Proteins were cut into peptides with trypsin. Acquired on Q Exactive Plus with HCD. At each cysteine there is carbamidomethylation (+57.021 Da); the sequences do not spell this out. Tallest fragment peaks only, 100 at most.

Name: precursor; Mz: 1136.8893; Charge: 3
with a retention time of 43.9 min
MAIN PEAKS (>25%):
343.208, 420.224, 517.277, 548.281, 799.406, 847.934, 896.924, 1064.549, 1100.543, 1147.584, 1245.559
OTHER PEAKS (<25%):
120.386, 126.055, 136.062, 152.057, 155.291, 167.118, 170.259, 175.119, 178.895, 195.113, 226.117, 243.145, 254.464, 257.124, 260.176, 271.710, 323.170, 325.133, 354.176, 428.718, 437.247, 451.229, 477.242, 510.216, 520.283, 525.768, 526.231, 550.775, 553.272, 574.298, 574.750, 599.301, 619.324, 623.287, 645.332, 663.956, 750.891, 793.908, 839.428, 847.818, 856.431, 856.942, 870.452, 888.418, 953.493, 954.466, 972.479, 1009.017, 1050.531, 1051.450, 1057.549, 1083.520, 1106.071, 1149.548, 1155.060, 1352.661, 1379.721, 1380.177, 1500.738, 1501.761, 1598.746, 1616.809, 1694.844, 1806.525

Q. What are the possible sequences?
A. APQQQPPPQQPPPPQPPPQQPPPPPSYS[Phospho]PAR, 85%; alternatively APQQQPPPQQPPPPQPPPQQPPPPPS[Phospho]YSPAR, 10%
Localization is not certain.

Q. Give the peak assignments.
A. y1 = 175.119 | y3 = 343.208 | y4 = 510.216 | y9 = 1051.450 | y9++ = 526.231 | y10++ = 574.750 | y11 = 1245.559 | y11++ = 623.287 | y14 = 1598.746 | y16++ = 896.924 | y21++ = 1155.060 | y25++ = 1380.177 | b5 = 553.272 | b9 = 972.479 | b10 = 1100.543 | b15 = 1616.809 | y8-H3PO4 = 856.431 | y8-H3PO4++ = 428.718 | y9-H3PO4 = 953.493 | y9-H3PO4++ = 477.242 | y10-H3PO4 = 1050.531 | y10-H3PO4++ = 525.768 | y11-H3PO4 = 1147.584 | y11-H3PO4++ = 574.298 | y14-H3PO4 = 1500.738 | y14-H3PO4++ = 750.891 | y15-H3PO4++ = 799.406 | y16-H3PO4 = 1694.844 | y16-H3PO4++ = 847.934 | y16-NH3++ = 888.418 | y19-H3PO4++ = 1009.017 | y20-H3PO4++ = 1057.549 | y21-H3PO4++ = 1106.071 | y26-H3PO4++ = 1379.721 | b9-H2O = 954.466 | b10-NH3 = 1083.520 | PP-CO internal = 167.118 | PP internal = 195.113 | PQ internal = 226.117 | QQ internal = 257.124 | QPP internal = 323.170 | PQQ internal = 354.176 | QPPP internal = 420.224 | QQPP internal = 451.229 | PPPPQ internal = 517.277 | PPPQQ internal = 548.281 | PPPQQP internal = 645.332